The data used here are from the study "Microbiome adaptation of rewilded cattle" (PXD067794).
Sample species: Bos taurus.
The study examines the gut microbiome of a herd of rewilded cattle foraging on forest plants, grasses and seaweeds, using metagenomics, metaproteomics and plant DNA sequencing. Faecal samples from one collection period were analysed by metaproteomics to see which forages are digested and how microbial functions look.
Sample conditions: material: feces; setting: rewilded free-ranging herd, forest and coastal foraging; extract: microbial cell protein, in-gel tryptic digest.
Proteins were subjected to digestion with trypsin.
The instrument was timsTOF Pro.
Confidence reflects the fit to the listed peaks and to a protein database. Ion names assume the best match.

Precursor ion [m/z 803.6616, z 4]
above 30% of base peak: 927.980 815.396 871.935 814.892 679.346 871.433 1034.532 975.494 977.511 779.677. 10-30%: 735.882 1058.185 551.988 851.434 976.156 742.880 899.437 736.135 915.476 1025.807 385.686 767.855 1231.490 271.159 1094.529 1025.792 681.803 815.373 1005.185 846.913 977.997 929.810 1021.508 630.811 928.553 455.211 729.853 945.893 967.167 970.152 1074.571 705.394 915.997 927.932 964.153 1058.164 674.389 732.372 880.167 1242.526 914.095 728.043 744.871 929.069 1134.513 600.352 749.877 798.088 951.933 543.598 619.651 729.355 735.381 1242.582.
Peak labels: 814.892 (y13 2+), 543.598 (y13 3+), 871.433 (y14 2+ +L), 927.980 (y15 2+ +L), 977.511 (y16 2+ +V), 1034.532 (y17 2+ +N), 728.043 (y18 3+ +N), 975.494 (y25 3+), 815.396 (y13 2+ M+1), 871.935 (y14 2+ M+1)
Suggested sequence: LSSPLFGNDVNNVLLTAEYQTSNRFHFK (confidence 0.90)
Mods: none; Molecular formula: C145H219N39O44; Matched intensity: 33%; Bonds covered: 7 of 27; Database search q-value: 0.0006; Protein: Maltase-glucoamylase (MGAM, A0ABI0NWJ5); Protein positions: 131-158; Precursor neutral mass: 3210.617 Da; Order taken from the database: L1-S3, P4-V10, T16-K28